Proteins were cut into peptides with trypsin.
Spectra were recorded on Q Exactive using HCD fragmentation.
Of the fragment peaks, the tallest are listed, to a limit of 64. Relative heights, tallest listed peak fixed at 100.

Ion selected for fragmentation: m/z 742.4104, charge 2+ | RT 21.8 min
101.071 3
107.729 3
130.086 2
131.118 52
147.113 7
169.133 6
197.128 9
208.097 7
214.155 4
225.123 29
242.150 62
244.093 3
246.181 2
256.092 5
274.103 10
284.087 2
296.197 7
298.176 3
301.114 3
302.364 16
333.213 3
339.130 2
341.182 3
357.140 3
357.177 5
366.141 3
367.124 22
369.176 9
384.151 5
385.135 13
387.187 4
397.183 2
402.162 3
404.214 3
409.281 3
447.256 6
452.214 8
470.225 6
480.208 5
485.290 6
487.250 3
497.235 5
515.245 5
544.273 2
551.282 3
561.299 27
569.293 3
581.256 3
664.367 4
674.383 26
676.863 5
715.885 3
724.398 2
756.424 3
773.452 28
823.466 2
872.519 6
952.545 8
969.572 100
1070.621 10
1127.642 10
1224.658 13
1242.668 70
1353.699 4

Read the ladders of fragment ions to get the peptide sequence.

The precursor, m/z 742.4104 with charge state 2+, has neutral mass 1482.806 Da.

Beginning at water plus a proton (19.018), read the y ions from the C-terminus:
y1 147.113: +128.095 = K
y2 246.181: +99.068 = V
y3 333.213: +87.032 = S
y4 447.256: +114.043 = N
y5 561.299: +114.043 = N
y6 674.383: +113.084 = L/I
y7 773.452: +99.069 = V
y8 872.519: +99.067 = V
y9 969.572: +97.053 = P
y10 1070.621: +101.049 = T
y11 1127.642: +57.021 = G
y12 1242.668: +115.026 = a gap consistent with D
Between the last y ion and the whole peptide (MH+): 241.15 = possibly L/I + Q (order not shown)

b ions read from the N-terminal end; the starting point is a proton (1.007):
b2 242.150: +241.143 = possibly L/I + Q (order not shown)
b3 357.177: +115.027 = a gap consistent with D
b5 515.245: +158.068 = possibly A + S, or G + T (order not shown)

What the steps support is [gap 241.143][gap 115.027]GTPVVLNNSVK; they leave the rest open. Each L may be isoleucine.

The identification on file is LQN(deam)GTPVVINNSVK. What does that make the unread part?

Gap 241.143 -> LQ (241.143)
Gap 115.027 -> N(deam) (115.027)
Calculated mass 1482.804 Da; observed 1482.806 Da.

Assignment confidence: 99%
Fragment annotation:
* 969.57 = y9
* 1242.67 = y12
* 242.15 = b2
* 225.12 = b2-NH3
* 773.45 = y7
* 561.30 = y5
* 674.38 = y6
* 1224.66 = y12-H2O
* 1127.64 = y11
* 274.10 = int. N(deam)GT
* 1070.62 = y10
* 197.13 = int. PV
* 952.55 = y9-NH3
* 147.11 = y1
* 296.20 = int. PVV
* 485.29 = y9++
* 447.26 = y4
* 872.52 = y8
* 169.13 = int. PV-CO
* 497.24 = b5-H2O
* 515.25 = b5
* 256.09 = int. N(deam)GT-H2O
* 676.86 = y13-H2O++
* 357.18 = b3
* 214.16 = a2
* 1353.70 = y13-NH3
* 301.11 = int. QN(deam)G
* 402.16 = int. QN(deam)GT
* 409.28 = int. PVVI
* 244.09 = int. QN(deam)
* 333.21 = y3
* 101.07 = Q immonium
* 756.42 = y7-NH3
* 298.18 = int. TPV
* 487.25 = a5
* 544.27 = y5-NH3
* 246.18 = y2
* 130.09 = y1-NH3